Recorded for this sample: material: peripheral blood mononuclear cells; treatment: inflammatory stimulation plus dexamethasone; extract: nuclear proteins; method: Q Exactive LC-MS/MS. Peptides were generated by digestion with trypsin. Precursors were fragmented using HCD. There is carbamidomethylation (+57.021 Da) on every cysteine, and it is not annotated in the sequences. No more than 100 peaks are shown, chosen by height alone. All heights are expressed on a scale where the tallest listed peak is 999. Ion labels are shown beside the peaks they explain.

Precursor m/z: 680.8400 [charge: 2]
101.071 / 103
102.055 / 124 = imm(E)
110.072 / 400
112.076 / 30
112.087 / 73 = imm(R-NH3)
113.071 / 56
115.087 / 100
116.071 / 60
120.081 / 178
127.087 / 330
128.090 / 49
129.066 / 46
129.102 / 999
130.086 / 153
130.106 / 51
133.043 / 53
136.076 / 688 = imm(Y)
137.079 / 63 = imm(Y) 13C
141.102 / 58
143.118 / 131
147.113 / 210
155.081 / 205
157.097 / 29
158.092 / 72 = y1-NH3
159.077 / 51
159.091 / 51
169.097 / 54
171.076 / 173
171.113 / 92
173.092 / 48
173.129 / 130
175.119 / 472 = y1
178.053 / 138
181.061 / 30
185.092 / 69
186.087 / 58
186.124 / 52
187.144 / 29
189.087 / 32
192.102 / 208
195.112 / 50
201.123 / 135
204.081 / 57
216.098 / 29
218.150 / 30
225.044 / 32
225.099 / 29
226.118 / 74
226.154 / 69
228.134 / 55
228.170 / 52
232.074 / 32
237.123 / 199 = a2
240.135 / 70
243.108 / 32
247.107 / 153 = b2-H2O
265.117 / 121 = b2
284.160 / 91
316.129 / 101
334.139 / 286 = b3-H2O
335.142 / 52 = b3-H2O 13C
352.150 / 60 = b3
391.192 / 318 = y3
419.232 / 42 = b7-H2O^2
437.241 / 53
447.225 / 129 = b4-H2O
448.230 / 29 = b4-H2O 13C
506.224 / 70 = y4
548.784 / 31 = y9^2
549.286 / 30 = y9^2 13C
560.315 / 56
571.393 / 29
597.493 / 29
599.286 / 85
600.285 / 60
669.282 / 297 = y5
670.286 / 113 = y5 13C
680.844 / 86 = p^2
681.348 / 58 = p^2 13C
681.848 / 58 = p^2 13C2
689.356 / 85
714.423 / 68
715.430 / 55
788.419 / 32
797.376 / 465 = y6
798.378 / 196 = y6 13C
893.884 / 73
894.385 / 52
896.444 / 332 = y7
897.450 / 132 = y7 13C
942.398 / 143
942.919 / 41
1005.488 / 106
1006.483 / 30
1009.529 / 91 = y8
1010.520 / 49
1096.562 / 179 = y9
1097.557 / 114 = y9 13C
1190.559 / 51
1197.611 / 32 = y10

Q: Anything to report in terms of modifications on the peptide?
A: None.

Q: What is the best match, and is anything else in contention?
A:
#1 YTSLVKYDSER [0.99]

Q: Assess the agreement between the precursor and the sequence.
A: The calculated m/z is 680.8408, so the error is -1.2 ppm.

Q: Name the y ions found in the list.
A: y1, y3, y4, y5, y6, y7, y8, y9 and y10.

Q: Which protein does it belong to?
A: Refilin-B (RFLNB, Q8N5W9), residues 106 to 116.